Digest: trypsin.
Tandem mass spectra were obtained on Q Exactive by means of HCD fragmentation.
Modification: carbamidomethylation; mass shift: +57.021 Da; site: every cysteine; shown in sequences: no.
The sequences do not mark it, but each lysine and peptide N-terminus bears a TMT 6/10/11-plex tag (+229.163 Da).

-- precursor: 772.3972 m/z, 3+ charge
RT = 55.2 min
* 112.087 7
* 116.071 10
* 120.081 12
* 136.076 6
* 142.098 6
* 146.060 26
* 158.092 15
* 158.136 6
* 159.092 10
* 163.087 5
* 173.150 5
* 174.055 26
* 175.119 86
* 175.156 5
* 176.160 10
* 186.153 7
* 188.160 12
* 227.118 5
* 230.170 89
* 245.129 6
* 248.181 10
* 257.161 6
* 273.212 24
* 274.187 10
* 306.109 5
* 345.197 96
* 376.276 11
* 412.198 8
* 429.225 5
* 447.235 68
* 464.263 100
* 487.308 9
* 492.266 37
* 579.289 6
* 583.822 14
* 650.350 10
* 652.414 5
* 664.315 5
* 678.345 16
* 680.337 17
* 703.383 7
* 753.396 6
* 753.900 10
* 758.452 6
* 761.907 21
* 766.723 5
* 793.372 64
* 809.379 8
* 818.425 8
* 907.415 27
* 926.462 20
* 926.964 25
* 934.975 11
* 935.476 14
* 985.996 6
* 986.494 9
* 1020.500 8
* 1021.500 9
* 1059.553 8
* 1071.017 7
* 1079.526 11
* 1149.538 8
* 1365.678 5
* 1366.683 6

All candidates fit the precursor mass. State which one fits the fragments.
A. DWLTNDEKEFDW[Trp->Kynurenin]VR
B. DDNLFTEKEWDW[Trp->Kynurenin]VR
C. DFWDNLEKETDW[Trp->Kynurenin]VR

C fits best.

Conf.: 90%
Labelled peaks:
175.119  y1
274.187  y2
464.263  y3
579.289  y4
680.337  y5
809.379  y6
583.822  y7++
761.907  y10++
985.996  y13++
345.197  b1
492.266  b2
678.345  b3
793.372  b4
907.415  b5
1020.500  b6
1149.538  b7
753.900  b8++
818.425  b9++
926.462  b11++
1021.500  b12++
158.092  y1-NH3
257.161  y2-NH3
447.235  y3-NH3
753.396  y10-NH3++
650.350  a3
766.723  p-NH3+++
306.109  int DW[Trp->Kynurenin]
487.308  int EK
703.383  int KETD
112.087  imm R-NH3
120.081  imm F
159.092  imm W
230.170  cleaved tag
926.964  b11++ isotope
986.494  y13++ isotope